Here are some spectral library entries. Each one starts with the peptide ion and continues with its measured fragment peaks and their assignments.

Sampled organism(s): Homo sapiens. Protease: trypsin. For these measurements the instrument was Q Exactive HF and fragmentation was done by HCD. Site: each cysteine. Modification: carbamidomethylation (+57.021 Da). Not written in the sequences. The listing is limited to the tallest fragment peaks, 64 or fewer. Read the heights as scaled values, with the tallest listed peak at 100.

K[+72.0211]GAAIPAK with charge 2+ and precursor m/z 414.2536
200.103 10 GAA internal
201.124 11 y2-NH3
215.309 5
218.149 9 y2
229.120 7
230.149 5 a2
258.146 14 b2
286.150 4
297.193 5 y3-H2O
313.187 5 GAAI internal
315.203 100 y3
326.966 6
329.183 32 b3
344.977 73
400.222 20 b4
428.287 8 y4
485.308 8 a5
499.323 5 y5
513.302 17 b5
570.359 12 y6
584.535 4
598.334 8
627.382 23 y7
712.851 5
Probability: 90%